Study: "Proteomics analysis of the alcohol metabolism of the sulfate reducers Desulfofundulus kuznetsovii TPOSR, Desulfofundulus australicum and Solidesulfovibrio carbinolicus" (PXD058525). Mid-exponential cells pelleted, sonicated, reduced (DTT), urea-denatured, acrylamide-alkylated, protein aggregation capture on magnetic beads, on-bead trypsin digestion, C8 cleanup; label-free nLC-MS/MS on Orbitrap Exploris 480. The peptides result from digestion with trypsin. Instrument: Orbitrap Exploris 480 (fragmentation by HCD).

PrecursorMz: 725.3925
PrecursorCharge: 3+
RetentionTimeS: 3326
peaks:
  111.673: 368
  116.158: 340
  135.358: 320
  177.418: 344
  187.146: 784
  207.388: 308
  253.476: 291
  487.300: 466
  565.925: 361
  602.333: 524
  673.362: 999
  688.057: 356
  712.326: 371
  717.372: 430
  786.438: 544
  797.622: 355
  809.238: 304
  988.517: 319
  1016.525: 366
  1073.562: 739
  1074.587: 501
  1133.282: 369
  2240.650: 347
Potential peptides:
1. FALGGAEALASIGETLADALQR, 0.90
Mods: none
Calculated monoisotopic mass: 2173.1379 Da
Explained intensity: 39%
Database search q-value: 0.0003
From protein: N-formylglutamate amidohydrolase (C3Y92_10890, A0A4P6HNS4)
Position in protein: 209-230
Order not fixed by the main ion series: F1-S11, E14-T15, A19-R22
Marked peaks: 673.362 y6, 1073.562 y10, 786.438 y7, 602.333 y5, 487.300 y4, 1016.525 y9, 988.517 b11